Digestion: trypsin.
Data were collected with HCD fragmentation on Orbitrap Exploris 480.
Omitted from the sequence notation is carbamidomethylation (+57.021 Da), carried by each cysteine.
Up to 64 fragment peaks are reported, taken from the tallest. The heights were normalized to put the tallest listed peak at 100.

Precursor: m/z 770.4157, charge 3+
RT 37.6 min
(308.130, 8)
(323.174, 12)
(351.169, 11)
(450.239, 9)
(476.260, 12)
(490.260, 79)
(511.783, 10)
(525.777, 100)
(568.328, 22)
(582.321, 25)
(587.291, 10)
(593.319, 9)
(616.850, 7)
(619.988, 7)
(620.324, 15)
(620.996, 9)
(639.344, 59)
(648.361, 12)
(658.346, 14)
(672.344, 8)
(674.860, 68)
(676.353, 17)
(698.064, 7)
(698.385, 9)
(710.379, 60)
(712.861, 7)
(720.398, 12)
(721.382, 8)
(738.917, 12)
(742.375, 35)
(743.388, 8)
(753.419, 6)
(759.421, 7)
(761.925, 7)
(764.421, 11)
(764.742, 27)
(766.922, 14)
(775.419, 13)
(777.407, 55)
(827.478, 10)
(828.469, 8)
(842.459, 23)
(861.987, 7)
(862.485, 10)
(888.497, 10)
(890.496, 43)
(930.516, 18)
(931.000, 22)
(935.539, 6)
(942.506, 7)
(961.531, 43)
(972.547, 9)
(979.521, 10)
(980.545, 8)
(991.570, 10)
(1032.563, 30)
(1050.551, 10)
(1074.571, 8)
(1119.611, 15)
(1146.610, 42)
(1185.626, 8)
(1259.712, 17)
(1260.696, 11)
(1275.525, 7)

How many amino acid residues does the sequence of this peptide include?
The peptide has 24 residues.

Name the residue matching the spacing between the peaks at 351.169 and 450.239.
Peak-to-peak difference 99.070; matches valine (V), residue mass 99.068.

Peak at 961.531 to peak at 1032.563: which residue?
The distance between the peaks is 71.032, which fits the residue mass of alanine (A), 71.037.

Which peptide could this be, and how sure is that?
1) [Gln->pyro-Glu]-QPAAVHALAHAINAALGNTGTTVK (prob. 99%)

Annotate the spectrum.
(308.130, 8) n/a
(323.174, 12) a4
(351.169, 11) b4
(450.239, 9) b5
(476.260, 12) internal PAAVH
(490.260, 79) b10^2
(511.783, 10) n/a
(525.777, 100) b11^2
(568.328, 22) n/a
(582.321, 25) b12^2
(587.291, 10) b6
(593.319, 9) n/a
(616.850, 7) n/a
(619.988, 7) n/a
(620.324, 15) n/a
(620.996, 9) n/a
(639.344, 59) b13^2
(648.361, 12) n/a
(658.346, 14) n/a
(672.344, 8) n/a
(674.860, 68) b14^2
(676.353, 17) n/a
(698.064, 7) n/a
(698.385, 9) n/a
(710.379, 60) b15^2
(712.861, 7) n/a
(720.398, 12) y7
(721.382, 8) n/a
(738.917, 12) n/a
(742.375, 35) n/a
(743.388, 8) n/a
(753.419, 6) b8-H2O
(759.421, 7) n/a
(761.925, 7) n/a
(764.421, 11) p-H2O^3
(764.742, 27) p-NH3^3
(766.922, 14) b16^2
(775.419, 13) n/a
(777.407, 55) y8
(827.478, 10) n/a
(828.469, 8) n/a
(842.459, 23) b9
(861.987, 7) y18^2
(862.485, 10) y18^2 iso1
(888.497, 10) n/a
(890.496, 43) y9
(930.516, 18) y19^2
(931.000, 22) n/a
(935.539, 6) n/a
(942.506, 7) n/a
(961.531, 43) y10
(972.547, 9) n/a
(979.521, 10) b10
(980.545, 8) n/a
(991.570, 10) n/a
(1032.563, 30) y11
(1050.551, 10) b11
(1074.571, 8) n/a
(1119.611, 15) n/a
(1146.610, 42) y12
(1185.626, 8) n/a
(1259.712, 17) y13
(1260.696, 11) n/a
(1275.525, 7) n/a

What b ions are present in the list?
b4, b5, b6, b9, b10, b11, b12, b13, b14, b15 and b16.

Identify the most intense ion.
The m/z 525.777 peak is b11^2, meaning the first 11 residues (QPAAVHALAHA), charge 2+.

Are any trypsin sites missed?
None present.